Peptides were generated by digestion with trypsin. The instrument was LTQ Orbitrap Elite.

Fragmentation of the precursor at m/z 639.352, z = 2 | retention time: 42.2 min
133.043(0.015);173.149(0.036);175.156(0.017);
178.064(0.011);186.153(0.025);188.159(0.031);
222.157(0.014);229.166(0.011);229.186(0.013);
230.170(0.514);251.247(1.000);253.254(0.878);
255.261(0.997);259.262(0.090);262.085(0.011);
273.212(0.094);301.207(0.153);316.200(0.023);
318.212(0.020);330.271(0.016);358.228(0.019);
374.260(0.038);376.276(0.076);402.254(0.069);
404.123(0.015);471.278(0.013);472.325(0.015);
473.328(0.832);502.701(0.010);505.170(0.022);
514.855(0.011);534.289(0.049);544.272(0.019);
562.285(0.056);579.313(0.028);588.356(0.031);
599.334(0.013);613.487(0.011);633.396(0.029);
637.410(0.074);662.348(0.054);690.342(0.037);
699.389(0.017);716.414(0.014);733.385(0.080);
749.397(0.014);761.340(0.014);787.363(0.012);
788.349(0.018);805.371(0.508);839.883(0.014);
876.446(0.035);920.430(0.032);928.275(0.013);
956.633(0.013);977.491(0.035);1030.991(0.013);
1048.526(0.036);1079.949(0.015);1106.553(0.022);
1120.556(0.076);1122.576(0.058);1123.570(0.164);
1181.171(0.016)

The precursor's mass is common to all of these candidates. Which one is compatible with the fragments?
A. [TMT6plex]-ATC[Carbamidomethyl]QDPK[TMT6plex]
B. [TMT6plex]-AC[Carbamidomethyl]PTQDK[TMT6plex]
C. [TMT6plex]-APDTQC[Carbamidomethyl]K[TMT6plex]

Choice A ([TMT6plex]-ATC[Carbamidomethyl]QDPK[TMT6plex]).

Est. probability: 99%
Fragment annotation:
immonium C(cam): 133.04
tag ion: 230.17
a1: 273.21
b1: 301.21
a2: 374.26
y1: 376.28
b2: 402.25
internal C[Carbamidomethyl]QD: 404.12
y2: 473.33
internal TC[Carbamidomethyl]QD: 505.17
a3: 534.29
b3-H2O: 544.27
b3: 562.29
y3: 588.36
a4: 662.35
b4: 690.34
y4-NH3: 699.39
y4: 716.41
b5-H2O: 787.36
b5-NH3: 788.35
b5: 805.37
y5: 876.45
y6: 977.49